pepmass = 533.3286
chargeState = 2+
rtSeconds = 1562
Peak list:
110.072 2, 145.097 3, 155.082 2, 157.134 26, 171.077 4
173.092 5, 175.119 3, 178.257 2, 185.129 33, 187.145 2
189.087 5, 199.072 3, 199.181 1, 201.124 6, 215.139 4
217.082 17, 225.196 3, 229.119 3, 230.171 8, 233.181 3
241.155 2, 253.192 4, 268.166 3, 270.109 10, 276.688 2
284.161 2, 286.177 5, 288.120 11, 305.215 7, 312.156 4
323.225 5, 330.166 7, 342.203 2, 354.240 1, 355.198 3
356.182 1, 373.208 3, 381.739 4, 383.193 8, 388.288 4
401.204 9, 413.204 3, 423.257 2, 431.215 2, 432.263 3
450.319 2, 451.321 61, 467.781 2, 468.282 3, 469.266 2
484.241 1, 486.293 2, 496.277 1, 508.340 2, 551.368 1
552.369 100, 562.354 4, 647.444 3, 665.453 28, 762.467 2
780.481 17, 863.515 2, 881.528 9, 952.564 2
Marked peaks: 451.32 y1 +K(+304.21), 552.37 y2 +T, 665.45 y3 +L, 780.48 y4 +D, 881.53 y5 +T, 952.56 y6 +A, 185.13 b2 +LA, 286.18 b3 +T, 401.20 b4 +D, 647.44 y3-H2O, 762.47 y4-H2O, 381.74 y4-H2O++, 863.52 y5-H2O, 432.26 y5-H2O++, 467.78 y6-H2O++, 268.17 b3-H2O, 383.19 b4-H2O, 496.28 b5-H2O, 157.13 a2, 373.21 a4, 145.10 internal AT-CO, 155.08 internal AT-H2O, 173.09 internal AT, 187.15 internal LT-CO, 189.09 internal TD-CO, 199.07 internal TD-H2O, 201.12 internal DL-CO, 215.14 internal LT, 217.08 internal TD, 229.12 internal DL, 270.11 internal ATD-H2O, 288.12 internal ATD, 312.16 internal TDL-H2O, 330.17 internal TDL, 431.22 internal TDLT, 305.22 cleaved tag
Match: LATDLTK(+304.21) [very strong]
Elemental formula: C41[13C]7H85N9[15N]2O15; Calculated mass: 1064.6402 Da; Bonds covered: 6 of 6; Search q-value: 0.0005; Species: Mus musculus; Observed mass: 1064.643 Da; Residues the ladder does not order: none

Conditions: The sample under study is from Mus musculus. Proteolysis was carried out with trypsin. Precursors were fragmented using HCD; instrument: Orbitrap Fusion Lumos.